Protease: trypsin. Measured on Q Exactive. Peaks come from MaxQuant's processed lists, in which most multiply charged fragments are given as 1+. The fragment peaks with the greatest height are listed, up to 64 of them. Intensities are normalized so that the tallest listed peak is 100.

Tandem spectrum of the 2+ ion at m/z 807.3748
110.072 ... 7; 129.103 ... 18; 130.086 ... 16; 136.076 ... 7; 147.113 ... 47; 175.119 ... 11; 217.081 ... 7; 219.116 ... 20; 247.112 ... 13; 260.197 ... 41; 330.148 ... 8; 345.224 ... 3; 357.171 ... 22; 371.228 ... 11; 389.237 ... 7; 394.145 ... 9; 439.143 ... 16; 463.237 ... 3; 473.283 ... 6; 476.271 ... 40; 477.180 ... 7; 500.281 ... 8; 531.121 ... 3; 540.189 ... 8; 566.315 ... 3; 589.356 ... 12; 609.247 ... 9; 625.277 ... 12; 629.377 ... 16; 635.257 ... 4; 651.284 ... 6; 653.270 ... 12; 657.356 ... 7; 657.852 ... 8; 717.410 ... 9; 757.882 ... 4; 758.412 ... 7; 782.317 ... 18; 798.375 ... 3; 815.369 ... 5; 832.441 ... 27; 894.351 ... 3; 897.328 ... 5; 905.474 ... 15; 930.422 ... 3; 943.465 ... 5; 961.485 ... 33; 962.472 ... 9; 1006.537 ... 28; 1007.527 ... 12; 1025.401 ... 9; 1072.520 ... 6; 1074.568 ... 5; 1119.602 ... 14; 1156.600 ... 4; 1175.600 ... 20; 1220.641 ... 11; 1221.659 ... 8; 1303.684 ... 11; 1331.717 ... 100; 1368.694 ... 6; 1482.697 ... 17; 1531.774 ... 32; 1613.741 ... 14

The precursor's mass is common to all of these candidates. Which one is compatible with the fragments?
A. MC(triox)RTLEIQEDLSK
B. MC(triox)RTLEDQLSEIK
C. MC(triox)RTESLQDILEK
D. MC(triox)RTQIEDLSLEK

Answer B: MC(triox)RTLEDQLSEIK. Ion matches (b and y): 11 for A, 16 for B, 8 for C and 11 for D.

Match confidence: very likely, 85%
Ions assigned: 147.113 (y_1+ +K); 260.197 (y_2+ +I); 389.237 (y_3+ +E); 476.271 (y_4+ +S); 589.356 (y_5+ +L); 717.410 (y_6+ +Q); 832.441 (y_7+ +D); 961.485 (y_8+ +E); 1074.568 (y_9+ +L); 1331.717 (y_11+ +RT); 1482.697 (y_12+ +C(triox)); 439.143 (b_3+ +MC(triox)R); 540.189 (b_4+ +T); 653.270 (b_5+ +L); 782.317 (b_6+ +E); 1025.401 (b_8+ +DQ); 129.103 (y_1-H2O+); 130.086 (y_1-NH3+); 371.228 (y_3-H2O+); 943.465 (y_8-H2O+); 657.356 (y_11-H2O++); 657.852 (y_11-NH3++); 635.257 (b_5-H2O+); 625.277 (a_5+); 798.375 (parent-H2O++); 1613.741 (parent+); 217.081 (SE internal); 500.281 (RTLE internal)